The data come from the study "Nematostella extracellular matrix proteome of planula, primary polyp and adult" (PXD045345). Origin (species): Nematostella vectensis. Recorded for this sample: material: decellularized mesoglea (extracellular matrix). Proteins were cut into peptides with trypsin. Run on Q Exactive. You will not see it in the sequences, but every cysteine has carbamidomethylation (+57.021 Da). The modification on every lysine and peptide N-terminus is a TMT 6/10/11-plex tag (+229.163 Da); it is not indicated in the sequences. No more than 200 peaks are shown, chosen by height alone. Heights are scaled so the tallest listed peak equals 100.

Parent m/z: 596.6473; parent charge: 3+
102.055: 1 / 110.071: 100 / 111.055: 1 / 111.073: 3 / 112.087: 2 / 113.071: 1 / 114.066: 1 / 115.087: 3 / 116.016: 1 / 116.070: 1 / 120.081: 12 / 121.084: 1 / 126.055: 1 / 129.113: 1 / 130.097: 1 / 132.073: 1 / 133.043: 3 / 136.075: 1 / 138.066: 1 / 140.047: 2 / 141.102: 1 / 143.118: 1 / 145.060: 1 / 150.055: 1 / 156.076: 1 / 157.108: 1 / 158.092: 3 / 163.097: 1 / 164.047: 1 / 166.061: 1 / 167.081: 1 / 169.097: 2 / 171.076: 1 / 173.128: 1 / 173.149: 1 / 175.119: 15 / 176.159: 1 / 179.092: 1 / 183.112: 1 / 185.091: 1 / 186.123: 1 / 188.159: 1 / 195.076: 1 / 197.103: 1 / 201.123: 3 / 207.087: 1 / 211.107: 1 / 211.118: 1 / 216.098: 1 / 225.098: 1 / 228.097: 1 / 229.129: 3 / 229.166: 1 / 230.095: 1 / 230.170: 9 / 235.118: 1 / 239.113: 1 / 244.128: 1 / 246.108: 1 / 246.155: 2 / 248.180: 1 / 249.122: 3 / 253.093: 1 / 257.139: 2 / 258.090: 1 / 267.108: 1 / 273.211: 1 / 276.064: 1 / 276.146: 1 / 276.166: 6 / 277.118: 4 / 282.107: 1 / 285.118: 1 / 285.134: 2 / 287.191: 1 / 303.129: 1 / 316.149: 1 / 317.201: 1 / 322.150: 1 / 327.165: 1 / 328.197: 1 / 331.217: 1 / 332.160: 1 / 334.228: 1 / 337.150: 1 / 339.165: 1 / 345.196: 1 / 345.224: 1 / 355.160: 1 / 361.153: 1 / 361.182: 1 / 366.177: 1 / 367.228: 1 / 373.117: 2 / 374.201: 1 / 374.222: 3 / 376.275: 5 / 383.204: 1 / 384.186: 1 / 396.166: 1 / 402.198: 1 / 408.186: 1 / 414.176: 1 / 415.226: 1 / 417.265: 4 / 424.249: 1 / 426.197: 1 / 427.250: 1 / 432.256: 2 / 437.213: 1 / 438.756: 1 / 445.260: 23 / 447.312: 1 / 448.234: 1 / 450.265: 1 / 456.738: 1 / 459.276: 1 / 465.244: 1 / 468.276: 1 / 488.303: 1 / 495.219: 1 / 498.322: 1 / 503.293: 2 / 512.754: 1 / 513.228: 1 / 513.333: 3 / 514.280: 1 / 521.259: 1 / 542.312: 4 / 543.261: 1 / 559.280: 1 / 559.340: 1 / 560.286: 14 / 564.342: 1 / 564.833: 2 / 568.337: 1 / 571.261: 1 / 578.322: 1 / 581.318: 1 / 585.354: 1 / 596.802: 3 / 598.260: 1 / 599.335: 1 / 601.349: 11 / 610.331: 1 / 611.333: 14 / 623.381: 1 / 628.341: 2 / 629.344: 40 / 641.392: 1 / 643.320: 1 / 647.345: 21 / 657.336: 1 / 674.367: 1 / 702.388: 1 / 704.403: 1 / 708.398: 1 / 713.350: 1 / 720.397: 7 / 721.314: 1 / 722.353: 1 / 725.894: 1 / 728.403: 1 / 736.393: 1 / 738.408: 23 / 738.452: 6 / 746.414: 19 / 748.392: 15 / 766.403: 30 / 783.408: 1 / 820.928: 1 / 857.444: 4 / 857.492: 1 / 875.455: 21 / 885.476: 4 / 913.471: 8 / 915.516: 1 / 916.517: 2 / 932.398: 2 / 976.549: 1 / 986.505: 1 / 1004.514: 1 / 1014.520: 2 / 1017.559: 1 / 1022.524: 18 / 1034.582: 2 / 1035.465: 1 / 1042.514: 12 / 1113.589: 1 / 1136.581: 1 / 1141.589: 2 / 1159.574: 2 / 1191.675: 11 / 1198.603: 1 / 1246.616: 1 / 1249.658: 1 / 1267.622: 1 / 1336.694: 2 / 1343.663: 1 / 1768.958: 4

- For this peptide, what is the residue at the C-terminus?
  Arginine, symbol R.

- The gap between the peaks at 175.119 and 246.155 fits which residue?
  The gap comes to 71.036. The residue that fits is alanine (A), residue mass 71.037.

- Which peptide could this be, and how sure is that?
  GSAPSHFEVGSASVAR - 0.99

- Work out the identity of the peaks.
  110.071 immonium H, 629.344 b5, 766.403 b6, 738.408 a6, 445.260 b3, 647.345 y7, 875.455 y9, 746.414 y8, 1022.524 y10, 748.392 b6-H2O, 175.119 y1, 611.333 b5-H2O, 1042.514 b8, 120.081 immonium F, 601.349 a5, 230.170 whole tag, 913.471 b7, 885.476 a7, 417.265 a3, 542.312 b4, 277.118 int FE, 857.444 y9-H2O, 374.222 b2, 229.129 y2-NH3, 158.092 y1-NH3, 111.073 immonium H isotope, 249.122 int FE-CO, 503.293 y5, 285.134 int HF, 1014.520 a8, 257.139 int HF-CO, 112.087 immonium R-NH3, 169.097 int AP, 1141.589 b9, 432.256 y4, 1159.574 y11, 246.155 y2, 1267.622 b11-H2O, 1004.514 y10-H2O, 396.166 int HFE-H2O, 197.103 int SH-CO, 287.191 b1, 512.754 b8-H2O++, 167.081 int PS-H2O, 1198.603 b10, 328.197 y3-NH3, 728.403 y8-H2O, 141.102 int AP-CO, 1246.616 y12, 713.350 b13-H2O++, 448.234 b7-H2O++, 303.129 int GSAS, 414.176 int HFE, 345.224 y3, 225.098 int SH, 415.226 y4-NH3, 157.108 y1-H2O, 1343.663 y13, 427.250 b3-H2O, 643.320 b11++, 322.150 int PSH, 207.087 int SH-H2O, 1113.589 a9, 102.055 immonium E, 121.084 immonium F isotope, 228.097 int SAS-H2O, 216.098 int GSA, 185.091 int PS, 246.108 int SAS, 145.060 int GS, 244.128 int VGS, 129.113 immonium R, 722.353 b13++, 598.260 int PSHFE

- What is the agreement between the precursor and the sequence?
  The error is +2.0 ppm, given a calculated m/z of 596.6461.

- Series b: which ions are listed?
  b1, b2, b3, b4, b5, b6, b7, b8, b9, b10, b11 and b13.

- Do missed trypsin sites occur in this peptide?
  No missed cleavages.

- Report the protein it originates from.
  40S ribosomal protein S19 (NEMVEDRAFT_v1g172396, A7SN77), residues 87 to 102.